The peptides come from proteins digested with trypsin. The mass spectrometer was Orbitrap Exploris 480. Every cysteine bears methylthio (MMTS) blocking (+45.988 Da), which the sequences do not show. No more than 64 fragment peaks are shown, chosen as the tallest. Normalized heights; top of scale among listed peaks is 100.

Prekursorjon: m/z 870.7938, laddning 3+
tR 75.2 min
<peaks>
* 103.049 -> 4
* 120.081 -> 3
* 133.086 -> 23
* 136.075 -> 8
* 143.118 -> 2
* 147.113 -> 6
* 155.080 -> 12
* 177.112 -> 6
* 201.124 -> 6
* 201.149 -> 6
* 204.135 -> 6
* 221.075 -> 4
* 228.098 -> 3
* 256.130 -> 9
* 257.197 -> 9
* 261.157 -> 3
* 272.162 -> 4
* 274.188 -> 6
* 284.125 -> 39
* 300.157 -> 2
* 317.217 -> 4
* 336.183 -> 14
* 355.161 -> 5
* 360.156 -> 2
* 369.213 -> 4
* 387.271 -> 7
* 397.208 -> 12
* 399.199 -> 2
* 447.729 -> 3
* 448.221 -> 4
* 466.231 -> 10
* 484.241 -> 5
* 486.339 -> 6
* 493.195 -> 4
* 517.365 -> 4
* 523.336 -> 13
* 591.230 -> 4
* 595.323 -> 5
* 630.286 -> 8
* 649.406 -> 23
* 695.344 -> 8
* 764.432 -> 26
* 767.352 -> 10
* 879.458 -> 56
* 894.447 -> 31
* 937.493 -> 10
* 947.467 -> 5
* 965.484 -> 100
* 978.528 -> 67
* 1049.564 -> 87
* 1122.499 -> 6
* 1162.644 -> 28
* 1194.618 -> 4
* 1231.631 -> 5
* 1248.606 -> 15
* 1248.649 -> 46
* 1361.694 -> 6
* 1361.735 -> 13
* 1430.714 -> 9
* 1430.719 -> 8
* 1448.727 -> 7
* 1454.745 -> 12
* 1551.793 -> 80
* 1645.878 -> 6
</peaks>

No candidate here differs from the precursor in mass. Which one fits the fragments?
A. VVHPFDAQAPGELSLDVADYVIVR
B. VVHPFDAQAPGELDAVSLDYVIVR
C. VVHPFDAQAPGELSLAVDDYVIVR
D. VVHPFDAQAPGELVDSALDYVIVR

VVHPFDAQAPGELSLAVDDYVIVR, listed as C. b and y ions matched to peaks: 15 for A, 12 for B, 17 for C and 12 for D.

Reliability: 99%
Ion assignments:
965.48,b9+
1049.56,y9+
978.53,y8+
879.46,y7+
284.13,int PGE
894.45,b8+
1162.64,y10+
764.43,y6+
649.41,y5+
1248.61,b12+
397.21,int PGEL
155.08,int PG
937.49,a9+
1430.71,b14-H2O+
136.08,imm(Y)
630.29,int PFDAQA
695.34,b6+
387.27,y3+
1448.73,b14+
201.12,int LS
274.19,y2+
1361.69,b13+
486.34,y4+
1645.88,y15+
947.47,b9-H2O+
484.24,int PGELS
355.16,int APGE
272.16,int SLA
493.20,int VDDY
120.08,imm(F)
447.73,b8++
360.16,int PFD
300.16,int GEL